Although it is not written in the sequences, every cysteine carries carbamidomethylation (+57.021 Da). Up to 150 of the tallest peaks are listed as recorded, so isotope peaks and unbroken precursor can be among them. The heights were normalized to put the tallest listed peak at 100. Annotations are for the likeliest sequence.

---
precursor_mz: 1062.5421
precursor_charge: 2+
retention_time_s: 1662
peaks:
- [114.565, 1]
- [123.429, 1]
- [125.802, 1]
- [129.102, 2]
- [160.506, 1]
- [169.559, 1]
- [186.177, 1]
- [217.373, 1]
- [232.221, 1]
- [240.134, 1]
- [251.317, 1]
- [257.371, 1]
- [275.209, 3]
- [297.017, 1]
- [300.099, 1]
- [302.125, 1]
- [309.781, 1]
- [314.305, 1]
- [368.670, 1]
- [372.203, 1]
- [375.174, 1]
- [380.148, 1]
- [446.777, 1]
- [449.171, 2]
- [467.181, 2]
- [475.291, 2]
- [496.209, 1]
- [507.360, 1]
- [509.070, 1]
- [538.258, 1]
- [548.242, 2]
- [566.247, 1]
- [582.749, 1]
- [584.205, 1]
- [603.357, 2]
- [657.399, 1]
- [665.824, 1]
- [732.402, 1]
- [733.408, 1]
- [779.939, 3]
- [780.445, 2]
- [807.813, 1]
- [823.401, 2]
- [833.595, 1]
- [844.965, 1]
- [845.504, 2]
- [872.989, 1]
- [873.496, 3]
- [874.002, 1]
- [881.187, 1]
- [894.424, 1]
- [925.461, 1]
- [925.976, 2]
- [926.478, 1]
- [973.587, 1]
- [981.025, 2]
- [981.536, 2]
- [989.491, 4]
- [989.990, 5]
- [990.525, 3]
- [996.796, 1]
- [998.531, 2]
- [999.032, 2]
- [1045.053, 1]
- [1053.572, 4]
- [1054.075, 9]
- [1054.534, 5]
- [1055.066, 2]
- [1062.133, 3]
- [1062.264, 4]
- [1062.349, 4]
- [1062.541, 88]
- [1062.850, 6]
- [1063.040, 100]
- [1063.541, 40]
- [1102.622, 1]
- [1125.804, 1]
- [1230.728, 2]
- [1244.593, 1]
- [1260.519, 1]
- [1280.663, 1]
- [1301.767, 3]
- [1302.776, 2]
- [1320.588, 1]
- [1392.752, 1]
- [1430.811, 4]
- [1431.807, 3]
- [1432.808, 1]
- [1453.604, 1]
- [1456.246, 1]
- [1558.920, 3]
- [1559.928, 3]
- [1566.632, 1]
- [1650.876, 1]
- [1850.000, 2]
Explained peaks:
m/z 275.209: y2 +KK
m/z 475.291: y4 +AE
m/z 603.357: y5 +Q
m/z 732.402: y6 +E
m/z 973.587: y8 +KL
m/z 1102.622: y9 +E
m/z 779.939: y13^2+
m/z 872.989: y15^2+ +SV
m/z 981.025: y17^2+ +SE
m/z 380.148: b3 +YSE
m/z 467.181: b4 +S
m/z 566.247: b5 +V
m/z 823.401: b7 +KE
m/z 894.424: b8 +A
m/z 925.461: b16^2+
m/z 989.491: b17^2+ +K
m/z 449.171: b4-18
m/z 548.242: b5-18
m/z 538.258: a5
m/z 780.445: y13^2+ M+1
m/z 989.990: b17^2+ M+1
Assignment: YSESVKEAQEKLEQAEKK [0.99]
Modifications: none
Error: -2.3 ppm
Bonds covered: 13 of 17
Organism: Homo sapiens

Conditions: Biological source: Homo sapiens. The enzyme used for digestion was trypsin. The peptide ions were fragmented by HCD.